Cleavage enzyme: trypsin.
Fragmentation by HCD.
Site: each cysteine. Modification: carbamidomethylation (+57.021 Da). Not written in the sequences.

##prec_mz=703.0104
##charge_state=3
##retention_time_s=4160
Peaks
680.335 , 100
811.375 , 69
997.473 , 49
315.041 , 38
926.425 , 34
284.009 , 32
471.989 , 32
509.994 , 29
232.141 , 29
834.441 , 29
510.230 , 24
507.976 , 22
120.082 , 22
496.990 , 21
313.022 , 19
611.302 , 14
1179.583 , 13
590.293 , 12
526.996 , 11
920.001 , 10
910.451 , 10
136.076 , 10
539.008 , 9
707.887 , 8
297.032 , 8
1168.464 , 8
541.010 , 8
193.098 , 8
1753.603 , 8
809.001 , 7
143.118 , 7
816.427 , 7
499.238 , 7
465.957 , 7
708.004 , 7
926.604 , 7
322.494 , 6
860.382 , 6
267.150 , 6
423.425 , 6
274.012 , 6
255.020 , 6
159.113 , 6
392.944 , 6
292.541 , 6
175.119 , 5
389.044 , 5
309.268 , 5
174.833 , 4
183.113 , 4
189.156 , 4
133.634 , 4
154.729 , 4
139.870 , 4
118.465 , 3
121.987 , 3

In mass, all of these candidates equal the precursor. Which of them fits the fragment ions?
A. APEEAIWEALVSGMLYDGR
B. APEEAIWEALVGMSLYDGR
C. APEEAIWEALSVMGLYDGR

Candidate C: APEEAIWEALSVMGLYDGR. Matched ions (b and y): 8 for A, 7 for B and 10 for C.

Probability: 0.99
Fragment matches: 136.08 imm Y, 175.12 y1, 232.14 y2, 499.24 y9 2+, 510.23 y4, 611.30 b6, 680.34 y6, 811.38 y7, 910.45 y8, 926.43 b8, 997.47 b9, 1179.58 b11-H2O